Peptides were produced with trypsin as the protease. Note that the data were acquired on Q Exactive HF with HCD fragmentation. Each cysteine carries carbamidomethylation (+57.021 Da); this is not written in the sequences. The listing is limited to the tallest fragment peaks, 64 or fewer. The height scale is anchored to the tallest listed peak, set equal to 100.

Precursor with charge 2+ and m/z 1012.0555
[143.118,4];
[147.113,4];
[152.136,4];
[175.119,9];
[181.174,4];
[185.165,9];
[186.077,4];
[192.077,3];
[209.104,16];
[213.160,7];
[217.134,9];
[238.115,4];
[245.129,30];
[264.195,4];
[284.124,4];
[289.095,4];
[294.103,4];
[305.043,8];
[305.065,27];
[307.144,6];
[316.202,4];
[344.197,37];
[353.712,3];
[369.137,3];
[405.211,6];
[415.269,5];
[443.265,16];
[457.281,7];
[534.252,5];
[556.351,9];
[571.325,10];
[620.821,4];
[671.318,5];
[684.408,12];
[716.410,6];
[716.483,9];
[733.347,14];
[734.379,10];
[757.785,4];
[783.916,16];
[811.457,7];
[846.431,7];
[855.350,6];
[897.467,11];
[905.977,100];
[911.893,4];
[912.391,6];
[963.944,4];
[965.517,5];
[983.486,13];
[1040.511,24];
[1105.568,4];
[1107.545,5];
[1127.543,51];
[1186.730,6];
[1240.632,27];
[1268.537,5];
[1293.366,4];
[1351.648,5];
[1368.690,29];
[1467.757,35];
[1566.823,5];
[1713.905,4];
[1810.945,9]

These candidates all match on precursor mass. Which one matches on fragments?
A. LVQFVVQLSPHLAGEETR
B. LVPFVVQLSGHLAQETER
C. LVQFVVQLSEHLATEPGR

Option B.

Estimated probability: 99%
Fragment matches: 175.119: y1, 185.165: a2, 213.160: b2, 217.134: internal PF-CO, 245.129: internal PF, 344.197: internal VPF, 405.211: y3, 443.265: internal VPFV, 457.281: b4, 534.252: y4, 556.351: b5, 571.325: internal PFVVQ, 620.821: y11^2, 684.408: internal PFVVQL, 733.347: y6, 734.379: y13^2, 783.916: y14^2, 846.431: y7, 897.467: y16-NH3^2, 905.977: y16^2, 983.486: y8, 1040.511: y9, 1127.543: y10, 1240.632: y11, 1368.690: y12, 1467.757: y13, 1566.823: y14, 1713.905: y15, 1810.945: y16